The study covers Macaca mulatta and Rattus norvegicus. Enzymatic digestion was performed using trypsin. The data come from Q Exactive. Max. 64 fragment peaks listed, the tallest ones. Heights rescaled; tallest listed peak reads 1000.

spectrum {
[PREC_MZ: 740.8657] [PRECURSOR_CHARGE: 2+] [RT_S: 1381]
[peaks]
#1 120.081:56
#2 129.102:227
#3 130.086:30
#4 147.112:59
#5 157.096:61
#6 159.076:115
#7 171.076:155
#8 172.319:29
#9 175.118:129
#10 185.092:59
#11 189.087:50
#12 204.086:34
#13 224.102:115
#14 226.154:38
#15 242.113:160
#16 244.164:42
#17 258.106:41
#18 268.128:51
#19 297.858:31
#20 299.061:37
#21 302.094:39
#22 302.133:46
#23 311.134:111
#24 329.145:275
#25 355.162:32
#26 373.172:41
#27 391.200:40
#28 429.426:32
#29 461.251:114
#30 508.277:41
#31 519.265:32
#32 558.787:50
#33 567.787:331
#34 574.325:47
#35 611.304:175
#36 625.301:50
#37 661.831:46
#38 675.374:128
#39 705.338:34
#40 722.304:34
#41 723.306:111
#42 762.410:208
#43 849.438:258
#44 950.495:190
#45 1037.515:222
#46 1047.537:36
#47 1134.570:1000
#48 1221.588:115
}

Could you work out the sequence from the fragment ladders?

For precursor m/z 740.8657 and charge 2+: neutral mass 1479.717 Da.

Here is the y series, read from the C-terminus and starting from water plus a proton (19.018):
y1 147.112: +128.094 = K
y2 244.164: +97.052 = P
y? 574.325: +330.161 = residues left unassigned
y? 675.374: +101.049 = T
y? 762.410: +87.036 = S
y? 849.438: +87.028 = S
y? 950.495: +101.057 = T
y? 1037.515: +87.020 = S
y? 1134.570: +97.055 = P
y? 1221.588: +87.018 = S
From the end of the y ladder to the whole peptide (MH+): 259.14 = perhaps K + M (order unknown)

Reading, N- to C-terminus: [gap 259.14]SPSTSST[gap 330.161]PK (unresolved stretches are given as masses).

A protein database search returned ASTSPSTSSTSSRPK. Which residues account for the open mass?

- AST: calculated 259.117, observed 259.14
- SSR: calculated 330.165, observed 330.161
Calculated mass 1479.717 Da; observed 1479.717 Da.

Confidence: near certain, 99%
Assigned peaks: 129.102 (y1-18) | 130.086 (y1-17) | 147.112 (y1) | 157.096 (int SP-28) | 159.076 (b2) | 171.076 (int ST-18) | 185.092 (int SP) | 189.087 (int ST) | 226.154 (y2-18) | 242.113 (b3-18) | 244.164 (y2) | 329.145 (b4-18) | 373.172 (int STSP) | 519.265 (y10^2) | 558.787 (y11-18^2) | 567.787 (y11^2) | 574.325 (y5) | 611.304 (y12^2) | 661.831 (y13^2) | 675.374 (y6) | 705.338 (y14^2) | 762.410 (y7) | 849.438 (y8) | 950.495 (y9) | 1037.515 (y10) | 1134.570 (y11) | 1221.588 (y12)